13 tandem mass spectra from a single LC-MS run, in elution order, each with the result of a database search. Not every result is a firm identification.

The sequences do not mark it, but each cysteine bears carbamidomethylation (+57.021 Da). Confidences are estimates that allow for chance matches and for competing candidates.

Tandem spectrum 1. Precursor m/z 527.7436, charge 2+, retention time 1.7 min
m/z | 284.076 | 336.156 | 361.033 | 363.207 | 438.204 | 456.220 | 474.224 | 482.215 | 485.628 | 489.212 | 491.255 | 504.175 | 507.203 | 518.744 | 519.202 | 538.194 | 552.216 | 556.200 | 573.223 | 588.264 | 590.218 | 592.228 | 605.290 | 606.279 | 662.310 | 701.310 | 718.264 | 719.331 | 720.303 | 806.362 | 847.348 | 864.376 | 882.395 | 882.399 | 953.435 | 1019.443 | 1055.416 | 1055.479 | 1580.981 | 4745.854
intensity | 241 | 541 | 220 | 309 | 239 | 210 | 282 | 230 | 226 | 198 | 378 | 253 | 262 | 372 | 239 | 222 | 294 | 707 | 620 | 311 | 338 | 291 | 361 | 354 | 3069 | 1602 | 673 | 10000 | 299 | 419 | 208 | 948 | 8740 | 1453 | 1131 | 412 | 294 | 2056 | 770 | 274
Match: TFSNENNTK (prob. 85%)
Calculated mass: 1053.4727 Da
Matched intensity: 33%
Protein match: Acyltransferase (XAT740_LOCUS29491, A0A815F0A4)
Fragment assignments: y6 at 719.331, y8 at 953.435, b3 at 336.156, y7 at 806.362, precursor-H2O(2+) at 518.744, y5 at 605.290, y5-NH3 at 588.264

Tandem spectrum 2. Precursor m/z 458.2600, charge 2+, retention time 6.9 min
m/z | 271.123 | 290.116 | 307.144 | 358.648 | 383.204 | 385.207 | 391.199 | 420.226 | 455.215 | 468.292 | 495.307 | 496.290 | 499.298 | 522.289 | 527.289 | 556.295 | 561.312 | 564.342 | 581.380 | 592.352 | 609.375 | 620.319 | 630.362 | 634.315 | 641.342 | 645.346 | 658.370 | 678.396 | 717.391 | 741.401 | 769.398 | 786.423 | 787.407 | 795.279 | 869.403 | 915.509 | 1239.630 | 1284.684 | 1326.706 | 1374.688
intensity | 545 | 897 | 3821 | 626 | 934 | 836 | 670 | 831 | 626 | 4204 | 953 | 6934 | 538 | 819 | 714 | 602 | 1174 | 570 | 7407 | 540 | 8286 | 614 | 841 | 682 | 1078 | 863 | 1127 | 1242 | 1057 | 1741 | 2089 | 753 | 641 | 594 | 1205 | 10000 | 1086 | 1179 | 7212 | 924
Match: REPIICK (prob. 85%)
Calculated mass: 914.5008 Da
Matched intensity: 64%
Fragment assignments: precursor at 915.509, b5 at 609.375, a5 at 581.380, b4 at 496.290, a4 at 468.292, y2 at 307.144, b6 at 769.398, y6-H2O at 741.401, b3 at 383.204, y2-NH3 at 290.116, y5 at 630.362, b6(2+) at 385.207, y3 at 420.226, b5-NH3 at 592.352

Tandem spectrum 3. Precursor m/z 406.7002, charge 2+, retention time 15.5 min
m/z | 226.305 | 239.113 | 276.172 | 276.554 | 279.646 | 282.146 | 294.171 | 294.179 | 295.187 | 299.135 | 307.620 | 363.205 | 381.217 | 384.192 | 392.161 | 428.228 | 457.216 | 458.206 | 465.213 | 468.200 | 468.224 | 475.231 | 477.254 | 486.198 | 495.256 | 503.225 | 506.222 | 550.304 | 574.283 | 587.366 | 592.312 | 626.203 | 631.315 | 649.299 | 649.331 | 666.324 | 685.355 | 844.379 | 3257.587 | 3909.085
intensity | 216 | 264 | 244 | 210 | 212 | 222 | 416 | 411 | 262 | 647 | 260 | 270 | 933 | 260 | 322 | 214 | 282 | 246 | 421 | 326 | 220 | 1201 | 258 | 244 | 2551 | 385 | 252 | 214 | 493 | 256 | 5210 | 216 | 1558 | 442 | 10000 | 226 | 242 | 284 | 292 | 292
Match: YGPNSFK (prob. 95%)
Calculated mass: 811.3865 Da
Matched intensity: 70%
Fragment assignments: y6 at 649.331, y5 at 592.312, y4 at 495.256, y6-H2O at 631.315, y3 at 381.217, internal-PNS at 299.135, y2 at 294.179, y3-H2O at 363.205, y4-H2O at 477.254, y2-H2O at 276.172

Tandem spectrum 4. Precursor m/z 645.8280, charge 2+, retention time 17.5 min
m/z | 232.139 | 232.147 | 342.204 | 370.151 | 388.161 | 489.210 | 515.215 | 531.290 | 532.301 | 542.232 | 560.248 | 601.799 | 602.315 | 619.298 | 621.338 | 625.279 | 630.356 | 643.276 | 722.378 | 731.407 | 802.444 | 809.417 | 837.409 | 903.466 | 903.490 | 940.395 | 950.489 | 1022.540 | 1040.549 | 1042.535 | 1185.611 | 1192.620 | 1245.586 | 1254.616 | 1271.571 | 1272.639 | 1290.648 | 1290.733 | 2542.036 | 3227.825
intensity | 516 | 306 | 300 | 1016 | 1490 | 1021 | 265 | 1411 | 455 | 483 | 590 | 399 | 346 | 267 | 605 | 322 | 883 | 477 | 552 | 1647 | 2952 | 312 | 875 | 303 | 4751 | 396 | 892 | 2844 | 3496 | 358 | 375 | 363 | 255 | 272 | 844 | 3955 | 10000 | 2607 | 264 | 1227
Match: YSHTASVLNNGK (prob. 85%)
Calculated mass: 1289.6364 Da
Matched intensity: 60%
Fragment assignments: precursor at 1290.648, y9 at 903.490, y10 at 1040.549, y8 at 802.444, y10-H2O at 1022.540, y7 at 731.407, b3 at 388.161, b4 at 489.210, b3-H2O at 370.151, b5 at 560.248, b5-H2O at 542.232

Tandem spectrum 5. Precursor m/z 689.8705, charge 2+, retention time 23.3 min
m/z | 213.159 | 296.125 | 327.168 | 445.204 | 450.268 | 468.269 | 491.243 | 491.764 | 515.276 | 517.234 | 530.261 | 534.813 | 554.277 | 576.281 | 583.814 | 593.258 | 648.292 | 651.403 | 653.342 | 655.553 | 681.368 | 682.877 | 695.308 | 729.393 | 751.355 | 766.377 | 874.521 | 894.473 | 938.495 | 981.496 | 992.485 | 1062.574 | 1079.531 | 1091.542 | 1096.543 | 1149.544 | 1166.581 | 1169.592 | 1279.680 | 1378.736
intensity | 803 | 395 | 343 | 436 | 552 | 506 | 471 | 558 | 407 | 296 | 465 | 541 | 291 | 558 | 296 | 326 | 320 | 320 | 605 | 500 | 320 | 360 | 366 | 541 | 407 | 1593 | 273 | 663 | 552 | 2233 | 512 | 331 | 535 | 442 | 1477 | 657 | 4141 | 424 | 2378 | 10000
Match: VIANSKDAYELR (prob. 90%)
Calculated mass: 1377.7252 Da
Matched intensity: 64%
Fragment assignments: precursor at 1378.736, y10 at 1166.581, y11 at 1279.680, y8 at 981.496, y6 at 766.377, b2 at 213.159, y7 at 894.473, y10-NH3 at 1149.544, b10 at 1091.542, internal-NSKD at 445.204, precursor-NH3(2+) at 681.368

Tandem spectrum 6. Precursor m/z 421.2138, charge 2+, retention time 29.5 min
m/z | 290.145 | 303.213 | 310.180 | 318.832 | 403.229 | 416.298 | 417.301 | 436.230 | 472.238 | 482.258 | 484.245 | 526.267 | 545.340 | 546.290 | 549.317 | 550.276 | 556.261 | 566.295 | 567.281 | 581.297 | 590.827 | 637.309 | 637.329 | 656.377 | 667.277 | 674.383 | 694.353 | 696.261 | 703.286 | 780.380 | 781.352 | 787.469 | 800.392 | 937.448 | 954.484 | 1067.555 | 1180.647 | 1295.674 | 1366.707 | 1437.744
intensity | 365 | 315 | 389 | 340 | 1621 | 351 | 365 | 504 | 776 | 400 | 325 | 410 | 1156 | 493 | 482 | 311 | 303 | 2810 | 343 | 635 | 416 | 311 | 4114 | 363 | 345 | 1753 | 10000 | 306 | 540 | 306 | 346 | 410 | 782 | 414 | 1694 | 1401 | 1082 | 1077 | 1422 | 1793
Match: FGAYLDR (prob. 95%)
Calculated mass: 840.4130 Da
Matched intensity: 45%
Fragment assignments: y6 at 694.353, y5 at 637.329, y4 at 566.295, y3 at 403.229, y2 at 290.145

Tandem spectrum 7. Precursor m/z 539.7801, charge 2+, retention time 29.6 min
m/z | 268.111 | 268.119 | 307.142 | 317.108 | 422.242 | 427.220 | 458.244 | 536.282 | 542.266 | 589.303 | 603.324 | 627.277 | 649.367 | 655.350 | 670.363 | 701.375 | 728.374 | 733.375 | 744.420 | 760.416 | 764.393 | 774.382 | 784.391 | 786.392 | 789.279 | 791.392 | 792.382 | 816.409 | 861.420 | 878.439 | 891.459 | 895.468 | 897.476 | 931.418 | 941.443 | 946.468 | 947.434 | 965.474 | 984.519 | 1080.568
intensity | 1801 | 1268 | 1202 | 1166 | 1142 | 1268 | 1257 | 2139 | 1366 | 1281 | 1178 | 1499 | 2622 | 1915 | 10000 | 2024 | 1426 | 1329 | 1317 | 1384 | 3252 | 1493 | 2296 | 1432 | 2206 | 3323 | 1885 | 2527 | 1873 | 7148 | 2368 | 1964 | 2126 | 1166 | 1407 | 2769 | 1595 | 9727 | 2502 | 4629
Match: LSNDINQFK (prob. 99%)
Calculated mass: 1077.5455 Da
Matched intensity: 30%
Fragment assignments: y8 at 965.474, y7 at 878.439, y6 at 764.393, y5 at 649.367, y4 at 536.282, y7-NH3 at 861.420, internal-SND at 317.108, y3 at 422.242

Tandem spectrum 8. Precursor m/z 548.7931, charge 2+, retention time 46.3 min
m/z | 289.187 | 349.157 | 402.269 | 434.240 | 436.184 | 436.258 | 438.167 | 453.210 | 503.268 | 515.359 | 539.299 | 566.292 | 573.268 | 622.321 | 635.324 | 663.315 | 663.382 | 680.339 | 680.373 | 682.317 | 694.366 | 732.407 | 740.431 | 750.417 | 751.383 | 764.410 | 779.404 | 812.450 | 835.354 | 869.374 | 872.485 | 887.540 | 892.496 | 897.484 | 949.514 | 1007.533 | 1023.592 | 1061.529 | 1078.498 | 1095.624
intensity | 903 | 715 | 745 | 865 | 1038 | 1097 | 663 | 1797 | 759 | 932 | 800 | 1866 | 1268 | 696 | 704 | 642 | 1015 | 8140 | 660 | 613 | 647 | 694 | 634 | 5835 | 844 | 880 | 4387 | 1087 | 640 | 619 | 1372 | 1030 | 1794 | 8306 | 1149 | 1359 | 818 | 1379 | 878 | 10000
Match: AQFSNIFAAK (prob. 90%)
Calculated mass: 1095.5713 Da
Matched intensity: 27%
Fragment assignments: y8 at 897.484, y7 at 750.417, y9-H2O at 1007.533, y4 at 436.258, y6 at 663.382, y3 at 289.187, y7-H2O at 732.407

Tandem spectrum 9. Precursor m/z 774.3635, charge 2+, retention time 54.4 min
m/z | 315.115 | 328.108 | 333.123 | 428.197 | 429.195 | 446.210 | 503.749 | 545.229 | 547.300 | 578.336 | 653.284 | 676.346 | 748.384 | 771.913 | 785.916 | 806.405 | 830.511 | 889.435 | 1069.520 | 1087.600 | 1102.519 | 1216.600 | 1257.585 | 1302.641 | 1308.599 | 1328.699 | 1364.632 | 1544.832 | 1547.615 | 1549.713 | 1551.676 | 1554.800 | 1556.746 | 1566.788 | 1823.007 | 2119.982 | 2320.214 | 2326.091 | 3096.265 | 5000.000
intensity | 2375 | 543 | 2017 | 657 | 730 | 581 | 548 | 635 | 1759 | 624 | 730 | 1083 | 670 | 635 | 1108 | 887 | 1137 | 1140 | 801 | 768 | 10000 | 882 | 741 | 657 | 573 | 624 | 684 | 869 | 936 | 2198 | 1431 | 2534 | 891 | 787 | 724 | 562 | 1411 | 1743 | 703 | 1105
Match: MNSLPDDVEPFQR (prob. 90%)
Calculated mass: 1546.7086 Da
Matched intensity: 40%
Fragment assignments: y9 at 1102.519, b3-H2O at 315.115, b3 at 333.123, y4 at 547.300, y5 at 676.346, internal-PDDVEP at 653.284, b4-H2O at 428.197, y11 at 1302.641, b4 at 446.210

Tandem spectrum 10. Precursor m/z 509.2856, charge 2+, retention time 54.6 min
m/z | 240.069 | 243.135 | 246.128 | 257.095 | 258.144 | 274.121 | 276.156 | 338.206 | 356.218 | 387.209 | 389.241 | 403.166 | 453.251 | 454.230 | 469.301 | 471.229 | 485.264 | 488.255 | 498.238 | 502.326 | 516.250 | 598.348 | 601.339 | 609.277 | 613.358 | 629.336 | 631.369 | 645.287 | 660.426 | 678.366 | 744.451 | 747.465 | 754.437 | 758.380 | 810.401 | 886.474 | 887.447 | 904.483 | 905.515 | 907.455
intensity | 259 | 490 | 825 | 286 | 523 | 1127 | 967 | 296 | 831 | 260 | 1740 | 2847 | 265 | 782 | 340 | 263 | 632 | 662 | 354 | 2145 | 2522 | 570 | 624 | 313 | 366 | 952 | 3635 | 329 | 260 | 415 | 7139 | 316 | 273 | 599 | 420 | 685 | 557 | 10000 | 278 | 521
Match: ICLEILEK (prob. 98%)
Calculated mass: 1016.5576 Da
Matched intensity: 85%
Fragment assignments: y7 at 904.483, y6 at 744.451, y5 at 631.369, internal-CLE at 403.166, b4 at 516.250, y4 at 502.326, y3 at 389.241, b2 at 274.121, y2 at 276.156, b5 at 629.336, internal-LEI at 356.218, a2 at 246.128, y7-H2O at 886.474, a4 at 488.255, internal-EILE at 485.264, a5 at 601.339, y2-H2O at 258.144, internal-LE at 243.135, y5-H2O at 613.358, b4-H2O at 498.238, internal-LEIL at 469.301, b3 at 387.209

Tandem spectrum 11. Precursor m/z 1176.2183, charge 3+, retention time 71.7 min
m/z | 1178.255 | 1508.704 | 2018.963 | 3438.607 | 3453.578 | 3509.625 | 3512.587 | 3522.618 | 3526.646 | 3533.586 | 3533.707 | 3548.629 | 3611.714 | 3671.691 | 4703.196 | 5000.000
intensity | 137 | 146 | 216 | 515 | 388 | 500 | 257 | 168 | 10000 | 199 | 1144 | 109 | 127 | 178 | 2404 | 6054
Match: LATFESHKDEIFQAQWSPQNETIFASSGSDR (prob. 60%)
Fragment assignments: precursor at 3526.646, b17 at 2018.963, y14 at 1508.704

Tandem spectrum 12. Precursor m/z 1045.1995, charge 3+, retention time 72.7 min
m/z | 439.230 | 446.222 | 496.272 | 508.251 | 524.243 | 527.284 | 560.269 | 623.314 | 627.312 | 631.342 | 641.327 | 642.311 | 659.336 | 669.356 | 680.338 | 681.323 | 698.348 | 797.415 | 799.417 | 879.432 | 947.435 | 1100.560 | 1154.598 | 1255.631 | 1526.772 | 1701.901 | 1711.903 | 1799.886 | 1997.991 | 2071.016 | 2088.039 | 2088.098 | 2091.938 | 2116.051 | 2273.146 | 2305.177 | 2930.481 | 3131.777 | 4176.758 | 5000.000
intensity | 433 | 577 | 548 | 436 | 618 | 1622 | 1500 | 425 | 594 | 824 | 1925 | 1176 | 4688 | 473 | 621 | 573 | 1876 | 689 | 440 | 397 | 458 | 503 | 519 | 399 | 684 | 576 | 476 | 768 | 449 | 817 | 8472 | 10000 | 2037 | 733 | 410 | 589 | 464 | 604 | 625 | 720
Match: TEAKATGETHVAGTTAVIGTTATTVEKSASSR (prob. 60%)
Fragment assignments: b7 at 659.336, b7-H2O at 641.327, y14(2+) at 698.348, b7-NH3 at 642.311, a7 at 631.342, b16 at 1526.772, b13(2+) at 627.312, b21 at 1997.991

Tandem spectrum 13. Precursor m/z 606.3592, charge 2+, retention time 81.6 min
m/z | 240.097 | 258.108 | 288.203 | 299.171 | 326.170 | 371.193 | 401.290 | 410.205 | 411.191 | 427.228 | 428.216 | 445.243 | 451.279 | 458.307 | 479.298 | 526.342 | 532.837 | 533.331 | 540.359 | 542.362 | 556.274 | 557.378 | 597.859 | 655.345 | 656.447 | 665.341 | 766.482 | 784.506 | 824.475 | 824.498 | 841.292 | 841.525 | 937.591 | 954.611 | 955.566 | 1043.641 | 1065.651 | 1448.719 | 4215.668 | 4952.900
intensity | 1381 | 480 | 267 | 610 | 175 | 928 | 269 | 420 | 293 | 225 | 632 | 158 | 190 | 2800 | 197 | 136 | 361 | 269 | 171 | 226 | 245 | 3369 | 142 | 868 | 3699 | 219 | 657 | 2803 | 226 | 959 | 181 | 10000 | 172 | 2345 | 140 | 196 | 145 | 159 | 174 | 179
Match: [Acetyl]-SQLGQVVGILR (prob. 99%)
Calculated mass: 1210.7034 Da
Matched intensity: 90%
Fragment assignments: y8 at 841.525, y6 at 656.447, y5 at 557.378, y7 at 784.506, y4 at 458.307, y9 at 954.611, b2-H2O at 240.097, y8-NH3 at 824.498, b3 at 371.193, b6 at 655.345, b4 at 428.216, internal-QLG at 299.171, b2 at 258.108, b4-H2O at 410.205, b4-NH3 at 411.191, y3 at 401.290, y10-NH3(2+) at 533.331, y2 at 288.203, b5 at 556.274, internal-QLGQ at 427.228, y9-NH3 at 937.591, y5-NH3 at 540.359, y10-NH3 at 1065.651

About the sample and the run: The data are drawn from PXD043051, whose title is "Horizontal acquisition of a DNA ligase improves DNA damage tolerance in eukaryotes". Derived from Adineta vaga. Recorded for this sample: material: whole animal soluble protein extract. Protein cleavage by trypsin. What were the spectra measured on? timsTOF Pro.